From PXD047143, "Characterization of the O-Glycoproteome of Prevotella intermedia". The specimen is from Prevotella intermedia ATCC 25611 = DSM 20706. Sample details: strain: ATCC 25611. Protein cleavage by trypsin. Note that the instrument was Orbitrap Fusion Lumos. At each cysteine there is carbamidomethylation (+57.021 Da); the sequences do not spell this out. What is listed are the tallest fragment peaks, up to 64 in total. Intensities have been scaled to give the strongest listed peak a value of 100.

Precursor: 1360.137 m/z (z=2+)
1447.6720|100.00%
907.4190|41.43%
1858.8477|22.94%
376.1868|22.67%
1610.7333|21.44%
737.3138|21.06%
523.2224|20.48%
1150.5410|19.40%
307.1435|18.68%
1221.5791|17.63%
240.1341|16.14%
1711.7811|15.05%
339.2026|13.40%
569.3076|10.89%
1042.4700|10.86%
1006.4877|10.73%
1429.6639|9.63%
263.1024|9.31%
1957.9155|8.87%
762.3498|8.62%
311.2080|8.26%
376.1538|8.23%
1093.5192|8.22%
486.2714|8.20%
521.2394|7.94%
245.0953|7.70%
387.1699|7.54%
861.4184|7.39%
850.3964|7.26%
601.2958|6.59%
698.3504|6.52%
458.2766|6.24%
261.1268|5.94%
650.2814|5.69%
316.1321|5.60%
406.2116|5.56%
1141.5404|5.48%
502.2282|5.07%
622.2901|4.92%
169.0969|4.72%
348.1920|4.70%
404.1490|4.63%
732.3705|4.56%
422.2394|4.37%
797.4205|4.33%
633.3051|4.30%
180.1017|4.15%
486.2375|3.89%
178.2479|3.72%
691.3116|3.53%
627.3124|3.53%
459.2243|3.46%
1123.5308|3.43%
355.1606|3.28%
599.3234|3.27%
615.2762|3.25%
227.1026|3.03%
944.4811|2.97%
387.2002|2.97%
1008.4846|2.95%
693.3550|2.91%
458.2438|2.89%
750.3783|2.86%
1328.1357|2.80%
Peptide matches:
#1 FDIM[+15.9949]PAAVFTYPEAGSVGLSEDVCK: firm, 99%
Modified residues: oxidation on M4; Elemental formula: C121H183N27O40S2; Protein match: Dihydrolipoyl dehydrogenase (lpdA, A0AAJ3VC77); Protein's organism: Prevotella intermedia; Precursor neutral mass: 2718.259 Da; Order not shown by the fragments: F1-D2, P5-A6, P12-E13, C24-K25
Labelled peaks:
  169.0969 internal PA
  227.1026 internal PE
  240.1341 internal PAA
  245.0953 b_2-H2O
  261.1268 internal IM[+15.9949]
  263.1024 b_2
  307.1435 y_2
  316.1321 internal M[+15.9949]PA
  339.2026 internal PAAV
  348.1920 a_3
  355.1606 internal PEAG
  376.1538 internal DIM[+15.9949]
  376.1868 b_3
  387.1699 internal M[+15.9949]PAA
  406.2116 y_3
  459.2243 b_4-CH4SO
  486.2714 internal PAAVF
  521.2394 y_4
  523.2224 b_4
  627.3124 b_6-CH4SO
  650.2814 y_5
  691.3116 b_6
  698.3504 b_7-CH4SO
  737.3138 y_6
  762.3498 b_7
  797.4205 b_8-CH4SO
  850.3964 y_7
  861.4184 b_8
  907.4190 y_8
  944.4811 b_9-CH4SO
  1006.4877 y_9
  1008.4846 b_9
  1093.5192 y_10
  1150.5410 y_11
  1221.5791 y_12
  1328.1357 parent-CH4SO^2
  1429.6639 y_14-H2O
  1447.6720 y_14
  1610.7333 y_15
  1711.7811 y_16
  1858.8477 y_17
  1957.9155 y_18